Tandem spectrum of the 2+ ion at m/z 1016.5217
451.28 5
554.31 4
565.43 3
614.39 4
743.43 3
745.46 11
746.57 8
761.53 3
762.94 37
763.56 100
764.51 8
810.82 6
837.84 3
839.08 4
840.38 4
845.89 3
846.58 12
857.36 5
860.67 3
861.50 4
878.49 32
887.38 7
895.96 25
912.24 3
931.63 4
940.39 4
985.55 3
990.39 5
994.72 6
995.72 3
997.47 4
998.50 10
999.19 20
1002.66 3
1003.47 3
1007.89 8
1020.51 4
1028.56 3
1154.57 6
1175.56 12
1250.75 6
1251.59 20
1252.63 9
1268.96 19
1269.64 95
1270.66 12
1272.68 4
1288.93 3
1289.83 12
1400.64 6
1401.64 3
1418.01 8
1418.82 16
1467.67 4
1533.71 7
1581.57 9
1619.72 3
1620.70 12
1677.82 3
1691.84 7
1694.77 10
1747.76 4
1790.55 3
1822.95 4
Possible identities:
* LQVASDENYK(+6)DPTNLQGK(+6): almost certain, 99%
Mods: a heavy SILAC label on K10 and a heavy SILAC label on K18; Formula: C74[13C]12H138N24O32; Share of listed intensity explained: 71%; Cleavages seen: 14 of 17; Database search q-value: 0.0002; Protein match: Spectrin alpha chain, non-erythrocytic 1 (Sptan1, P16546); Position in protein: 64-81; Residues whose order the peaks leave open: L1-Q2, P12-T13, G17-K18
Peak annotations: y4 at 451.28, y5 at 565.43, b6 at 614.39, b7 at 743.43, y7-H2O at 745.46, y7 at 763.56, y7+i at 764.51, y14(2+) at 810.82, b8-NH3 at 840.38, y15(2+) at 846.58, b8 at 857.36, y8-NH3 at 861.50, y8 at 878.49, y16(2+) at 895.96, y9-H2O at 994.72, y9-H2O+i at 995.72, b9-H2O at 1002.66, b9-NH3 at 1003.47, b9 at 1020.51, b10 at 1154.57, y10 at 1175.56, b11-H2O at 1251.59, b11 at 1269.64, b11+i at 1270.66, y11-NH3 at 1272.68, y11 at 1289.83, y12-H2O at 1400.64, y12 at 1418.82, b13 at 1467.67, y13 at 1533.71, b14 at 1581.57, y14 at 1620.70, b15-NH3 at 1677.82, y15 at 1691.84, b15 at 1694.77, b16 at 1822.95

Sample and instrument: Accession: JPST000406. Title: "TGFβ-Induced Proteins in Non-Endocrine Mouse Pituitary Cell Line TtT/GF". Source organism: Mus musculus. The sample: strain: TtT/GF; material: cultured cells; silac mix: vehicle (light) and SB431542 TGFβ receptor I inhibitor (heavy); fraction: fraction 4. The protease used was trypsin. Instrument for these spectra: LTQ Orbitrap. Fragment m/z values are accurate only to about 0.5.